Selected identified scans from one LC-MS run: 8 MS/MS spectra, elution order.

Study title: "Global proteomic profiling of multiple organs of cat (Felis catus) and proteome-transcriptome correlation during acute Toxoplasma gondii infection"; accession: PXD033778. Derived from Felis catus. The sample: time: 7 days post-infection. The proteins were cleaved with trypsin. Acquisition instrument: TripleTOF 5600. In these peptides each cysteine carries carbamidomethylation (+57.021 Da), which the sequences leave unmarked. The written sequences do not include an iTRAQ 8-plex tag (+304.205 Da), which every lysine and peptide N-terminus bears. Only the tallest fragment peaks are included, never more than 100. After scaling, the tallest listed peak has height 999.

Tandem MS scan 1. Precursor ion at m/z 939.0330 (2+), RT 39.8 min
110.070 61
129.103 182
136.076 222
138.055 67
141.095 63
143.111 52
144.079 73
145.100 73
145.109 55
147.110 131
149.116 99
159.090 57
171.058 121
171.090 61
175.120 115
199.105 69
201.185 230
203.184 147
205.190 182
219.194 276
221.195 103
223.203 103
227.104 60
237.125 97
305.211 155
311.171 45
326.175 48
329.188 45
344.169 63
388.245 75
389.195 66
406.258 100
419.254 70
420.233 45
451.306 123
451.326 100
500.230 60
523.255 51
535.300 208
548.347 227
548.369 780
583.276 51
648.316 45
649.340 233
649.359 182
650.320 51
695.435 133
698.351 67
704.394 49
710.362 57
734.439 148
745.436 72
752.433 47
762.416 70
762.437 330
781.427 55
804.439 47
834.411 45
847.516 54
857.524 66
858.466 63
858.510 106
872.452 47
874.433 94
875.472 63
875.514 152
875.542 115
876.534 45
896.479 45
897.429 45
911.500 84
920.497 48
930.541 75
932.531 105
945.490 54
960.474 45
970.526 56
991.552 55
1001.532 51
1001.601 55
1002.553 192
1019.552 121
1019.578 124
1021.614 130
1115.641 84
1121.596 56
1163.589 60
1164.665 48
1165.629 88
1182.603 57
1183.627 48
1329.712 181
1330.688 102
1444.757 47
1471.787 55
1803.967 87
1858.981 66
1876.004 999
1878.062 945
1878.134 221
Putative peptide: TENLLGSYFPK, probability 0.99
Theoretical neutral mass: 1876.0556 Da | Protein's organism: Felis catus
Explained peaks: y1 = 451.326, y2 = 548.369, y3 = 695.435, y4 = 858.510, y6 = 1002.553, y7 = 1115.641, y10 = 1471.787, b1 = 406.258, b2 = 535.300, b3 = 649.340, b4 = 762.437, b5 = 875.514, b6 = 932.531, b7 = 1019.578, b9 = 1329.712, a5 = 847.516, imm(Y) = 136.076, cleaved tag = 305.211

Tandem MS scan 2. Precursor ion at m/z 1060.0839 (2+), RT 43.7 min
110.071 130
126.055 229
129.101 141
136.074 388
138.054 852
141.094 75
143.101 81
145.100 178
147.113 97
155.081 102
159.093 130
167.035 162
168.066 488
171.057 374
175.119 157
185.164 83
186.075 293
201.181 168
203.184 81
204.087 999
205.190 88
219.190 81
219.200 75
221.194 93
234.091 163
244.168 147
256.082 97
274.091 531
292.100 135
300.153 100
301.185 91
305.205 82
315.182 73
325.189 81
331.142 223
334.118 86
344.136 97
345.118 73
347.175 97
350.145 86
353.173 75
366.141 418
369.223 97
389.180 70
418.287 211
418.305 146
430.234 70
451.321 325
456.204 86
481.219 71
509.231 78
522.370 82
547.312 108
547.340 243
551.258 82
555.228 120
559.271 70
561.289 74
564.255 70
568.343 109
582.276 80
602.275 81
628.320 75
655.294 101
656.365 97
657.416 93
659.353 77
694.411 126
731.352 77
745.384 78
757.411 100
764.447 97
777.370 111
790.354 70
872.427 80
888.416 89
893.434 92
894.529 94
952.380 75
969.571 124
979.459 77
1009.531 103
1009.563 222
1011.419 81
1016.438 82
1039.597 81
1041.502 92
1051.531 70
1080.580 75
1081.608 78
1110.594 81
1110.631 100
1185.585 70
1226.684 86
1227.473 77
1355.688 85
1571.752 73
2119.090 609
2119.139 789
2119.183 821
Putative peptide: LEFSLDAFQNQAK, probability 0.90
Theoretical neutral mass: 2118.1571 Da | Protein's organism: Felis catus
Explained peaks: y1 = 451.321, y4 = 764.447, y6 = 1039.597, y7 = 1110.631, b1 = 418.305, b2 = 547.340, b3 = 694.411, b5 = 894.529, b6 = 1009.563, b7 = 1080.580, b9 = 1355.688, y7-17^2 = 547.312, parent = 2119.183

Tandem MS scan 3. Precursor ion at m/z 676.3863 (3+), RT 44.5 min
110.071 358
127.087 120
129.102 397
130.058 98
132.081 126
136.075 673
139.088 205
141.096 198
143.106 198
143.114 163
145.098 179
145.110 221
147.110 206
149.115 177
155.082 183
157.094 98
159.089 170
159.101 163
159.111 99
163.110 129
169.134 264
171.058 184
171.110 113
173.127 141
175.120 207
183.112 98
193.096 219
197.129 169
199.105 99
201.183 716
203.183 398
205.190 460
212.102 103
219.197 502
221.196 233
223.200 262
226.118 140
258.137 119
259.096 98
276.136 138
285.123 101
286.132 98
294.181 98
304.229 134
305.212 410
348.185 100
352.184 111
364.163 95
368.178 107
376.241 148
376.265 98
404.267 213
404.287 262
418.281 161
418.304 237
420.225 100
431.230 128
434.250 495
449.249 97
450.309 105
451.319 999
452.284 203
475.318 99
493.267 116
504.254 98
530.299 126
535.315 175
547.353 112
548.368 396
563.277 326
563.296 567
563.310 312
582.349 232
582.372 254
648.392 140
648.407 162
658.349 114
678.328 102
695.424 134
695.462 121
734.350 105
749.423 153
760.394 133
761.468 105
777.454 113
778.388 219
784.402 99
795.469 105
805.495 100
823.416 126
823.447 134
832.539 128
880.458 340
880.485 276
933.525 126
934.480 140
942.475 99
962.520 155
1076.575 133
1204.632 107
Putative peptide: EEIFGPVQQIMK, probability 0.99
Theoretical neutral mass: 2026.1383 Da | Protein's organism: Felis catus
Explained peaks: y1 = 451.319, y2 = 582.349, y3 = 695.424, b1 = 434.250, b2 = 563.296, b4 = 823.447, b5 = 880.485, b7 = 1076.575, b8 = 1204.632, a3 = 648.392, cleaved tag = 305.212

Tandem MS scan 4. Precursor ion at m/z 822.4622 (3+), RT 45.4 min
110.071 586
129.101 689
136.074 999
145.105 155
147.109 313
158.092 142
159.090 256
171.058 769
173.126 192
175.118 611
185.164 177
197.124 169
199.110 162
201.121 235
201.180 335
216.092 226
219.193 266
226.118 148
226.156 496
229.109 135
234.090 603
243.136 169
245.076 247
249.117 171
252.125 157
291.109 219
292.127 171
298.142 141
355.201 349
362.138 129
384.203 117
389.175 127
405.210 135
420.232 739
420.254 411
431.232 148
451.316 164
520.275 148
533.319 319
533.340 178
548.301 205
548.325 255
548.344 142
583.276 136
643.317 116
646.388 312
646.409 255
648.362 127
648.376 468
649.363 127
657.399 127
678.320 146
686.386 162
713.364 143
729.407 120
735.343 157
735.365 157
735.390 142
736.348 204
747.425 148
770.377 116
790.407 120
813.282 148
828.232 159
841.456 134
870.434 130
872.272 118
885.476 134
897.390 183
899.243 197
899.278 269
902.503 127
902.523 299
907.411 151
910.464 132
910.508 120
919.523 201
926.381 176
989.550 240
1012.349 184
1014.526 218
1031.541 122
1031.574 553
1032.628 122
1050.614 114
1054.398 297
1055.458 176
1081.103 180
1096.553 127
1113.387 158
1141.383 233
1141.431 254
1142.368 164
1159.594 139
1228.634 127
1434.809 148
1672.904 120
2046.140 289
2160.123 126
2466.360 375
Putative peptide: DLLFGSIVAVDEPTRPIYR, probability 0.99
Theoretical neutral mass: 2464.3633 Da | Protein's organism: Felis catus
Explained peaks: y1 = 175.118, y4 = 548.325, y7 = 902.523, y8 = 1031.574, y15 = 1672.904, y18 = 2046.140, b1 = 420.232, b2 = 533.319, b3 = 646.409, b7 = 1050.614, b11 = 1434.809, y1-17 = 158.092, y8-17 = 1014.526, y10-17 = 1228.634, b6-18 = 919.523, int FGS = 292.127, imm(Y) = 136.074

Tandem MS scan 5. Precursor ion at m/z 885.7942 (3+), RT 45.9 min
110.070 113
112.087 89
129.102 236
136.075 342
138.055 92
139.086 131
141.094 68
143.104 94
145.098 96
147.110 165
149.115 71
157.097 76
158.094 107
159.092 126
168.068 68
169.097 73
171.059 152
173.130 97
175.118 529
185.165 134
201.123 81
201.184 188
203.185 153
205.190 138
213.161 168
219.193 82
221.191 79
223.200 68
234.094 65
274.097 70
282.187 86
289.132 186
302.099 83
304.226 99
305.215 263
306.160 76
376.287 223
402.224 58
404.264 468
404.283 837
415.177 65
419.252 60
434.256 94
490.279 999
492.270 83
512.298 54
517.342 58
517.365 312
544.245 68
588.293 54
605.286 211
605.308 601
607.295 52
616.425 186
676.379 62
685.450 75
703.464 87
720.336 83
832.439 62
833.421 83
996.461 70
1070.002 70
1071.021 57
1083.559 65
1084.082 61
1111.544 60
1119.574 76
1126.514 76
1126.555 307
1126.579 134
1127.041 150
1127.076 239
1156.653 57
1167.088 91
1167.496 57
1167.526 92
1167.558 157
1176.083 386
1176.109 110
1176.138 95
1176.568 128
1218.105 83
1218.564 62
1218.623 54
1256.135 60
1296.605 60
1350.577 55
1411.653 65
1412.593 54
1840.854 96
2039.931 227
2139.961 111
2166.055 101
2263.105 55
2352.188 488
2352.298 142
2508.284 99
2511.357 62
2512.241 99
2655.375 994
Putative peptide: VLVSLSAGGRDEGNYLDDALMR, probability 0.99
Theoretical neutral mass: 2654.3641 Da | Protein's organism: Felis catus
Explained peaks: y1 = 175.118, y2 = 306.160, y3 = 419.252, y4 = 490.279, y5 = 605.308, y6 = 720.336, y7 = 833.421, y10 = 1167.558, y11 = 1296.605, y19 = 2039.931, y20^2 = 1070.002, y21^2 = 1126.555, b1 = 404.283, b2 = 517.365, b3 = 616.425, b4 = 703.464, b18 = 2166.055, b18^2 = 1083.559, y1-17 = 158.094, y2-17 = 289.132, y3-17 = 402.224, y5-17 = 588.293, b4-18 = 685.450, b20-17^2 = 1167.088, a1 = 376.287, parent = 2655.375, int DEG = 302.099, imm(R-17) = 112.087, imm(Y) = 136.075, cleaved tag = 305.215

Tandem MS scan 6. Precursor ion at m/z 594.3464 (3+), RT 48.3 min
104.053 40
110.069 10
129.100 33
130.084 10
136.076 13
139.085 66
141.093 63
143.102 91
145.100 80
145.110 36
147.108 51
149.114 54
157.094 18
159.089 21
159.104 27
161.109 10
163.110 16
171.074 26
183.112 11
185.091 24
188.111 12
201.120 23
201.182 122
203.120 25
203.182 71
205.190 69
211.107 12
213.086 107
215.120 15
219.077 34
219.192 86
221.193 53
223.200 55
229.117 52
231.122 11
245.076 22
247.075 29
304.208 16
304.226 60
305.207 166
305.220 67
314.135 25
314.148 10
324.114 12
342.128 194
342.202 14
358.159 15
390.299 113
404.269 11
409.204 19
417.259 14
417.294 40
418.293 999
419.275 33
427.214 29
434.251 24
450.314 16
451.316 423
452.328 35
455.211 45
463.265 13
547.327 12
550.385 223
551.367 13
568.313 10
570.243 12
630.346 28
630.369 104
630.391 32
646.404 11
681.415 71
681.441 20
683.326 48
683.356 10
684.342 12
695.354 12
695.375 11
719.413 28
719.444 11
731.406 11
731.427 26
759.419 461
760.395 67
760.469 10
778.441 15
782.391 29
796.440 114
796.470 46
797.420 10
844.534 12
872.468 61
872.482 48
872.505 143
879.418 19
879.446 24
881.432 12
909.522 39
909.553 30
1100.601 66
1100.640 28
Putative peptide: IPDEIIDMVK, probability 0.99
Theoretical neutral mass: 1780.0266 Da | Protein's organism: Felis catus
Explained peaks: y1 = 451.316, y2 = 550.385, y3 = 681.415, y4 = 796.440, y5 = 909.553, b1 = 418.293, b3 = 630.369, b4 = 759.419, b5 = 872.505, b7 = 1100.601, y4-18 = 778.441, a1 = 390.299, int PD-28 = 185.091, int ID-28 = 201.120, int PD = 213.086, int DM-28 = 219.077, int ID = 229.117, int DE = 245.076, int DM = 247.075, int PDE-18 = 324.114, int PDE = 342.128, int IID = 342.202, int DEI = 358.159, int PDEI = 455.211, int PDEIID = 683.326, imm(M) = 104.053

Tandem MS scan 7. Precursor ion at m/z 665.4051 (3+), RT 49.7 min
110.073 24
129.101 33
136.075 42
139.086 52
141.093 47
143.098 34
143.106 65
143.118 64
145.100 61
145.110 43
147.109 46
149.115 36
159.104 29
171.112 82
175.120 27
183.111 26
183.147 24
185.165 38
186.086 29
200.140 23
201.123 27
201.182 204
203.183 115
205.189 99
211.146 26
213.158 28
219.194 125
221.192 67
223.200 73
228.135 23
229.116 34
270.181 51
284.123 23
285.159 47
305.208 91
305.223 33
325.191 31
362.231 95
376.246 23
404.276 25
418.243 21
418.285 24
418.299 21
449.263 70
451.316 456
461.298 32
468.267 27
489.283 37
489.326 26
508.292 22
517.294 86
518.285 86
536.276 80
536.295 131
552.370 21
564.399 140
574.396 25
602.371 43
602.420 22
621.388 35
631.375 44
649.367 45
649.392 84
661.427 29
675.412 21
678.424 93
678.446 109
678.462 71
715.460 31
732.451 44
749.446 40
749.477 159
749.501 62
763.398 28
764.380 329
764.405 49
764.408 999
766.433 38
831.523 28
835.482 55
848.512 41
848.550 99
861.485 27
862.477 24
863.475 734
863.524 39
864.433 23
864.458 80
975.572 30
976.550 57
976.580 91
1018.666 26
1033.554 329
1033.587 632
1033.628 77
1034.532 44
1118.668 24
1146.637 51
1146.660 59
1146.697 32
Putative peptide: GSSIDVLGIVANLK, probability 0.99
Theoretical neutral mass: 1993.2033 Da | Protein's organism: Felis catus
Explained peaks: y1 = 451.316, y2 = 564.399, y3 = 678.446, y4 = 749.477, y5 = 848.550, y7 = 1018.666, b1 = 362.231, b2 = 449.263, b3 = 536.295, b4 = 649.392, b5 = 764.408, b6 = 863.475, b7 = 976.550, b8 = 1033.587, b9 = 1146.660, y3-17 = 661.427, y4-17 = 732.451, y5-17 = 831.523, b3-18 = 518.285, b4-18 = 631.375, a4 = 621.388, a6 = 835.482, a9 = 1118.668, int LG-28 = 143.118, int LG = 171.112, int SI-18 = 183.111, int VL-28 = 185.165, int AN = 186.086, int NL-28 = 200.140, int SI = 201.123, int VL = 213.158, int NL = 228.135, int ID = 229.116, int VLG = 270.181

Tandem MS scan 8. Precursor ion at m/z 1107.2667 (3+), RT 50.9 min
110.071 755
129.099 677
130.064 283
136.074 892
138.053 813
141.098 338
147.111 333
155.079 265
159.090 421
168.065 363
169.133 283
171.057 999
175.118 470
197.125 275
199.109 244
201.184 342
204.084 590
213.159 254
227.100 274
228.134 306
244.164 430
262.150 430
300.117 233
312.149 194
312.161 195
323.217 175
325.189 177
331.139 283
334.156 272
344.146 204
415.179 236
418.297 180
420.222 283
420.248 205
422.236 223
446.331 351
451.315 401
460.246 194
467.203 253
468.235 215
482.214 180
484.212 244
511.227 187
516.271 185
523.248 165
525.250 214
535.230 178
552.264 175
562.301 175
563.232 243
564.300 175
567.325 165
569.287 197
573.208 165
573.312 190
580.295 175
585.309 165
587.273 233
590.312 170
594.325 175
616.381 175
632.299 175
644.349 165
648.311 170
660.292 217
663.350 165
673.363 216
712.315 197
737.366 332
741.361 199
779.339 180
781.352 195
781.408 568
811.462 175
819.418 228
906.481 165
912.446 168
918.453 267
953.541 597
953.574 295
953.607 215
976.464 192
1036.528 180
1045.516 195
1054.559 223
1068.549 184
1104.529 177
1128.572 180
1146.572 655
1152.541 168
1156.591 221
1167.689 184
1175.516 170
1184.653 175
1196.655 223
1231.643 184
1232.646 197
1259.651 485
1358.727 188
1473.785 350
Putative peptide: DFVDHIDLVDPVDGVVLVDPEYLK, probability 0.90
Theoretical neutral mass: 3318.7849 Da | Protein's organism: Felis catus
Explained peaks: y1 = 451.315, y5 = 953.574, b1 = 420.248, b4 = 781.408, b5 = 918.453, b6^2 = 516.271, b7 = 1146.572, b8 = 1259.651, b9 = 1358.727, b10^2 = 737.366, b20^2 = 1232.646, b7-18 = 1128.572, b14-18^2 = 912.446, imm(H) = 110.071, imm(Y) = 136.074